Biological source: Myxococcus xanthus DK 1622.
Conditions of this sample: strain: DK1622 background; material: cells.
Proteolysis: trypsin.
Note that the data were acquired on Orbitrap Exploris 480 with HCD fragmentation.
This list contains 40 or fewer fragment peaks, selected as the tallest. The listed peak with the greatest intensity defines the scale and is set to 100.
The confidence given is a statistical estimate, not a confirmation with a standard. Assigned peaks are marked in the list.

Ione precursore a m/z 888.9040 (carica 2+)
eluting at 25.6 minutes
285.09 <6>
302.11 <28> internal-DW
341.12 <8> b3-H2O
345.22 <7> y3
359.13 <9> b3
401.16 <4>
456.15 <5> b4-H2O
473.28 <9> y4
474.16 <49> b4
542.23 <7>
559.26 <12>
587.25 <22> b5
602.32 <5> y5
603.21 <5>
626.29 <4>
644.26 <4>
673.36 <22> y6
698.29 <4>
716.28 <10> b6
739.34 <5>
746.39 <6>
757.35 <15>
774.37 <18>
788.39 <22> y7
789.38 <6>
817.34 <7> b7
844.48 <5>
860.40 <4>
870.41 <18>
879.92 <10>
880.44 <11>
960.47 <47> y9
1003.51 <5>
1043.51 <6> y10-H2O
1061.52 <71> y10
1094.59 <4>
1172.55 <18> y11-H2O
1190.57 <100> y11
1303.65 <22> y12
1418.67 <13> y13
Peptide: GDWDIETATDAEQGLR (prob. 0.99)
Formula: C74H113N21O30; Precursor error: -1.6 ppm; Matched intensity: 76%; Bond coverage: 10 of 15; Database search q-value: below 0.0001; Precursor neutral mass: 1775.793 Da; Order not fixed by the main ion series: G1-W3, A8-T9, G14-R16